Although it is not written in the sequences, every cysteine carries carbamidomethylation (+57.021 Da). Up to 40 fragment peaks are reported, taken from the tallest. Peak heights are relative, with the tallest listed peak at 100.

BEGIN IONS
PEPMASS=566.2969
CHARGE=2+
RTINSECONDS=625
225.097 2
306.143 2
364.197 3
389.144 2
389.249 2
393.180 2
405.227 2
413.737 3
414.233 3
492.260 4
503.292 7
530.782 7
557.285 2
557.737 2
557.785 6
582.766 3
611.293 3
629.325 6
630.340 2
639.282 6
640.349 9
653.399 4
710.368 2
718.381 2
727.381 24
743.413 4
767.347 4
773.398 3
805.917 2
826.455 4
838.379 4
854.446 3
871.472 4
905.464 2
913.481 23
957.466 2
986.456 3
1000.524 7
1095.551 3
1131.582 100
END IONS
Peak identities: y3 +TIR at 389.249, y4 +N at 503.292, y5 +H at 640.349, y6 +S at 727.381, y6(2+) at 364.197, y7 +V at 826.455, y8 +S at 913.481, y9(2+) +F at 530.782, b3 +AFS at 306.143, b9 at 957.466, b6-H2O at 611.293, prec-H2O(2+) at 557.285, prec-NH3(2+) at 557.785, prec at 1131.582
Suggested sequence: AFSVSHNTIR, high, 99%
Formula: C49H78N16O15; Calculated mass: 1130.5833 Da; Mass error: -3.5 ppm; Explained intensity: 69%; Cleavages seen: 8 of 9; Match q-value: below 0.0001; Taxon: Akkermansia muciniphila; Precursor neutral mass: 1130.579 Da

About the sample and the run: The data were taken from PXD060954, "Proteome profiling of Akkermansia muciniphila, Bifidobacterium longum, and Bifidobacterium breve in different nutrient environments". The origin of the sample is Akkermansia muciniphila ATCC BAA-835. The sample: strain: ATCC BAA-835; treatment: monoculture; medium: BHI base medium; material: cell pellet; time: 24 h. The digesting enzyme was trypsin. Instrument = timsTOF Pro.